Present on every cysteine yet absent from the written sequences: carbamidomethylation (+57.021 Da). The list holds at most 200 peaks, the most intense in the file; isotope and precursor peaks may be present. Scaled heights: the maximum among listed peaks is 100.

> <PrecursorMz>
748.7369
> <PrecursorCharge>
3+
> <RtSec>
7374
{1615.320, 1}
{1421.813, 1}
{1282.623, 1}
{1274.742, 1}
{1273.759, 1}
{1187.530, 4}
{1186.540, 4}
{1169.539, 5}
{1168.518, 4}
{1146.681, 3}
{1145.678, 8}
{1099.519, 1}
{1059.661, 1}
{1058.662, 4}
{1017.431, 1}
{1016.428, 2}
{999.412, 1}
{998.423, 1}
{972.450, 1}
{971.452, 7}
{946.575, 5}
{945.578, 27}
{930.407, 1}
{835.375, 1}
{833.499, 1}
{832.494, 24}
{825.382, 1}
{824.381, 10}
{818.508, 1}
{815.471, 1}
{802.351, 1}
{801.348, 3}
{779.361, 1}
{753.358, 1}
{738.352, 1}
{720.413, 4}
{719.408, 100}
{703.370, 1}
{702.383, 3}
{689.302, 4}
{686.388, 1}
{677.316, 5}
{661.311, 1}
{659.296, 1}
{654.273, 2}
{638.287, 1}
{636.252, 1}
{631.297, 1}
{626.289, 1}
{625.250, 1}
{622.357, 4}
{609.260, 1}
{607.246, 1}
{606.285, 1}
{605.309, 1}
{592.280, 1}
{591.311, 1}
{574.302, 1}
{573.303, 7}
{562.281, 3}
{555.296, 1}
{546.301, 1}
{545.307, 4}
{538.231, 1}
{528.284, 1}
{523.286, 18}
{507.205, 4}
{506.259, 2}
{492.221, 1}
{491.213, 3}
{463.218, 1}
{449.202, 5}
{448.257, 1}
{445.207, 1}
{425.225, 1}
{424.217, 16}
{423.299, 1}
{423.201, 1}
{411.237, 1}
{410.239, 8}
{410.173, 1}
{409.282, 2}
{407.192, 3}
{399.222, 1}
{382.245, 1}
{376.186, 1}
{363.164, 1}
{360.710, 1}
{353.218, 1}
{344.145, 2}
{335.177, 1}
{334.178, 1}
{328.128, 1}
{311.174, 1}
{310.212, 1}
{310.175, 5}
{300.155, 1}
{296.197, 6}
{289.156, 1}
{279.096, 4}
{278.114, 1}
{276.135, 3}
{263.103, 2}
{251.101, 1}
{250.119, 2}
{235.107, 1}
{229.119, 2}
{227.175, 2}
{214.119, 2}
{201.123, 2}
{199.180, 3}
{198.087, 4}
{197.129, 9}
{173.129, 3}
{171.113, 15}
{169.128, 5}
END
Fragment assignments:
m/z 310.18: y_2
m/z 424.22: y_3
m/z 523.29: y_4
m/z 622.36: y_5
m/z 719.41: y_6
m/z 832.49: y_7
m/z 945.58: y_8
m/z 1058.66: y_9
m/z 1145.68: y_10
m/z 1273.76: y_11
m/z 171.11: b_2
m/z 334.18: b_3
m/z 449.20: b_4
m/z 562.28: b_5
m/z 677.32: b_6
m/z 824.38: b_7
m/z 971.45: b_8
m/z 1099.52: b_9
m/z 1186.54: b_10
m/z 407.19: y_3-NH3
m/z 506.26: y_4-NH3
m/z 702.38: y_6-NH3
m/z 815.47: y_7-NH3
m/z 659.30: b_6-H2O
m/z 1168.52: b_10-H2O
m/z 173.13: internal SI-CO
m/z 197.13: internal PV
m/z 199.18: internal IL-CO
m/z 201.12: internal SI
m/z 214.12: internal VN
m/z 227.18: internal IL
m/z 229.12: internal DL
m/z 235.11: internal DF-CO
m/z 250.12: internal NY-CO
m/z 251.10: internal YD-CO
m/z 263.10: internal DF
m/z 276.14: internal FQ
m/z 278.11: internal NY
m/z 279.10: internal YD
m/z 296.20: internal PVV
m/z 310.21: internal LPV
m/z 344.15: internal DLD
m/z 363.16: internal FQS
m/z 376.19: internal LDF
m/z 409.28: internal LPVV
m/z 410.17: internal DFF
m/z 410.24: internal PVVN
m/z 423.20: internal FFQ
m/z 423.30: internal LLPV
m/z 491.21: internal DLDF
m/z 507.21: internal YDLD
m/z 538.23: internal DFFQ
m/z 573.30: internal PVVNY
m/z 492.22: internal DLDF+i
m/z 574.30: internal PVVNY+i
m/z 720.41: y_6+i
m/z 825.38: b_7+i
m/z 833.50: y_7+i
m/z 946.58: y_8+i
m/z 972.45: b_8+i
m/z 1059.66: y_9+i
m/z 1146.68: y_10+i
Suggested sequence: AVYDLDFFQSILLPVVNYK
Estimated probability: 99%
Competing matches: nothing close
Modifications: none; Mass error: +0.5 ppm; Explained intensity: 84%; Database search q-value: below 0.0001; Protein match: Metallo-beta-lactamase domain-containing protein (SMACR_08785, A0A8S8ZPD6); Residues: 165-183; Taxon: Sordaria macrospora

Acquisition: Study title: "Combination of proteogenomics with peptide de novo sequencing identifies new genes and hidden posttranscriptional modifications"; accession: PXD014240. This sample is of Sordaria macrospora origin. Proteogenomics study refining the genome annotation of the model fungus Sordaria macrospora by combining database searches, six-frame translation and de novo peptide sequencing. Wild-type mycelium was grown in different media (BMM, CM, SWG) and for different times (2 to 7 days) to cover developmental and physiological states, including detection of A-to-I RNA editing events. Sample conditions: strain: R19027 (wild type); genotype: wild type; genome: PRJNA391581; material: mycelium; time: 7 days; medium: BMM liquid medium; method: trypsin digestion, pH 8. Peptides were produced with trypsin as the protease.